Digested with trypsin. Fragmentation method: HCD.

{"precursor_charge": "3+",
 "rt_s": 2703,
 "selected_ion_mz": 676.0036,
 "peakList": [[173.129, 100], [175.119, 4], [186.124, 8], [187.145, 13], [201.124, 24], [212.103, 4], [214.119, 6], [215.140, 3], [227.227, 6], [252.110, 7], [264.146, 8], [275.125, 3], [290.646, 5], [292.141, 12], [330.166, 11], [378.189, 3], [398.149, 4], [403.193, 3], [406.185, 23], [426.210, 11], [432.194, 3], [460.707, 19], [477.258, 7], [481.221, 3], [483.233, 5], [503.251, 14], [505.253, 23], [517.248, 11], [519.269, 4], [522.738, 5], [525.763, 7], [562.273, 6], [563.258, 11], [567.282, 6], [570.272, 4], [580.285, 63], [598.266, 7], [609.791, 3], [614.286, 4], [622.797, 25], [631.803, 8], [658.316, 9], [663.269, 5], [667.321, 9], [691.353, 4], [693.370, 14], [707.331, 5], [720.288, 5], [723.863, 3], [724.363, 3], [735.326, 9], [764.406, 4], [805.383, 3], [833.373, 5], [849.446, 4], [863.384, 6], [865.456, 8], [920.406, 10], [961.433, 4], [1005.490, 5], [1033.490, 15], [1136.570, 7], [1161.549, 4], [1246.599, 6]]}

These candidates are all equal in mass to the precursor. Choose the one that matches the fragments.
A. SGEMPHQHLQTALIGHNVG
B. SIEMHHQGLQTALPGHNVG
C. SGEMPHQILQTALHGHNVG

B; SIEMHHQGLQTALPGHNVG.

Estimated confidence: 99%
Assignments: 173.129: a(2); 186.124: int(NV-CO); 201.124: b(2); 214.119: int(NV); 252.110: int(HN); 275.125: int(HH); 290.646: y(6)^2; 292.141: int(PGH); 330.166: b(3); 398.149: int(EMH); 406.185: int(PGHN); 426.210: y(4); 432.194: b(7)^2; 460.707: b(8)^2; 483.233: y(5); 505.253: int(PGHNV); 517.248: b(9)^2; 563.258: y(6)-NH3; 570.272: a(5); 580.285: y(6); 598.266: b(5); 622.797: b(11)-H2O^2; 631.803: b(11)^2; 658.316: b(12)-H2O^2; 667.321: b(12)^2; 693.370: y(7); 707.331: a(6); 723.863: b(13)^2; 724.363: b(13)^2 13C; 735.326: b(6); 764.406: y(8); 863.384: b(7); 865.456: y(9); 920.406: b(8); 1005.490: a(9); 1033.490: b(9); 1161.549: b(10)